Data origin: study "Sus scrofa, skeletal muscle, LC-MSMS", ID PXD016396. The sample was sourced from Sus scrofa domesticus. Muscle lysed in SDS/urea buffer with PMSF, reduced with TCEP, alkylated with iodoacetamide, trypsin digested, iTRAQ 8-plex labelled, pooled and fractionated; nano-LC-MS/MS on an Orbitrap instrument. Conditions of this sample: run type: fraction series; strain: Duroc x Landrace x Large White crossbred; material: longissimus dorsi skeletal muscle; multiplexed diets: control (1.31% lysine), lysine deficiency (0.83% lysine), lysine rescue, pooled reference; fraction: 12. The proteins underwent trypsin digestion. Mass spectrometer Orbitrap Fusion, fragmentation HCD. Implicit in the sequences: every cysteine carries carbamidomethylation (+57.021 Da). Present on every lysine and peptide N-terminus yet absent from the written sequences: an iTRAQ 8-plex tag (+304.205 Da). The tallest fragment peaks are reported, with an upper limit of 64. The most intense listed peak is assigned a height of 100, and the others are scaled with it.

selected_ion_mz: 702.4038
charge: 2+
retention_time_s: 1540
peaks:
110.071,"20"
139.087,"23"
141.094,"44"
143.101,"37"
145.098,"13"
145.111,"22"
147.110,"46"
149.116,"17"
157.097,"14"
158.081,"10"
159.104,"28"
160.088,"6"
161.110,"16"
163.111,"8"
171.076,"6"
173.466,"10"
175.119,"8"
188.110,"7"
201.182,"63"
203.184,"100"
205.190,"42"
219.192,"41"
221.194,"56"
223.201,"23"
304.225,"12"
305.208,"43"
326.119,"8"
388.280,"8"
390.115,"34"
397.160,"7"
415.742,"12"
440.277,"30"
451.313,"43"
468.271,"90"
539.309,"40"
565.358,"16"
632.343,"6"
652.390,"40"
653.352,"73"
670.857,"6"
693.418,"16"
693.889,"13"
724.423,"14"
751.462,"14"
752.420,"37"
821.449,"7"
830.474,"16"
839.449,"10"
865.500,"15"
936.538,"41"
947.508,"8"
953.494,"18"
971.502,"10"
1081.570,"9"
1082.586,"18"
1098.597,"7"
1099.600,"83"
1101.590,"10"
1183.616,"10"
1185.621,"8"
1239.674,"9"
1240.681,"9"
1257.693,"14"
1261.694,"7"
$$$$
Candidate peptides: {"YANVSNK": "very high, 99%"}
Elemental formula: C48[13C]14H102N16[15N]2O18
Error: -7.1 ppm
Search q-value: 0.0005
Peak assignments: a1+ 440.277 | y1+ 451.313 | b1+ 468.271 | b2+ 539.309 | y2+ 565.358 | y3+ 652.390 | b3+ 653.352 | precursor-NH3++ 693.889 | a4+ 724.423 | y4+ 751.462 | b4+ 752.420 | b5-H2O+ 821.449 | b5+ 839.449 | y5+ 865.500 | y6+ 936.538 | b6+ 953.494